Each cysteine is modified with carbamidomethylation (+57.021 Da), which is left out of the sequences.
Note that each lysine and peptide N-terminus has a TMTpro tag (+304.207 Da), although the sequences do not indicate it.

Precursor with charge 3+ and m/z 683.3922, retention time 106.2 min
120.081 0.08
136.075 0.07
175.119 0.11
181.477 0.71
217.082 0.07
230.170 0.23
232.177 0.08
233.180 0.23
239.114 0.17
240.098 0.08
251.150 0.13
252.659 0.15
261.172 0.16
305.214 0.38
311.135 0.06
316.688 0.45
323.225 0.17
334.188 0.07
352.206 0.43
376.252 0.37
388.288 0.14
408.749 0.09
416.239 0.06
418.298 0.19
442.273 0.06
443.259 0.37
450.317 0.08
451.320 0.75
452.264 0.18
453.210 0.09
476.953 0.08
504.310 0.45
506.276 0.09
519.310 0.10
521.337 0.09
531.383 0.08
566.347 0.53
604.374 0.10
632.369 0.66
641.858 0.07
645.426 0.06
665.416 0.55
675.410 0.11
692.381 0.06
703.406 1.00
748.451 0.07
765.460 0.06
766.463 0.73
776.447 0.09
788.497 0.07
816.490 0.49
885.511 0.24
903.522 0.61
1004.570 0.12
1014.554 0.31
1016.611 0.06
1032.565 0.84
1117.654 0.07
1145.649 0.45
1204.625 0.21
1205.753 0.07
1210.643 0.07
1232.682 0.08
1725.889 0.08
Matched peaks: int. SE at 217.082, int. HT at 239.114, int. LH at 251.150, cleaved tag at 305.214, b1 at 376.252, y5-H2O++ at 443.259, y1 at 451.320, y5++ at 452.264, int. HTVD at 453.210, b2 at 504.310, y2 at 566.347, a3 at 604.374, b3 at 632.369, b9++ at 641.858, y3 at 665.416, a4 at 675.410, b10++ at 692.381, b4 at 703.406, y4-H2O at 748.451, y4 at 766.463, a5 at 788.497, b5 at 816.490, b6-H2O at 885.511, b6 at 903.522, a7 at 1004.570, b7-H2O at 1014.554, y6 at 1016.611, b7 at 1032.565, a8 at 1117.654, b8 at 1145.649, y8 at 1232.682
Sequence: AQQALSELHTVDK [99%]
Calculated mass: 2047.1559 Da
Share of listed intensity explained: 68%
Bond coverage: 12 of 12
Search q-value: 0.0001
Taxon: Mus musculus
Neutral mass: 2047.155 Da
Stretches of unproven order: none

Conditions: The study's record names Homo sapiens and Mus musculus. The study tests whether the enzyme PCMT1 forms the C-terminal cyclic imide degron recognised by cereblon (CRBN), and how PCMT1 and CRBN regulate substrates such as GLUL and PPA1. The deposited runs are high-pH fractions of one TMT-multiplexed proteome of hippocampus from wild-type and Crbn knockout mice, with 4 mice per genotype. Recorded for this sample: run type: fraction series; material: hippocampus; tmt channels: wild type and Crbn knockout mice (4 each); fraction: 7. enzyme=trypsin. Acquisition: HCD on Orbitrap Eclipse.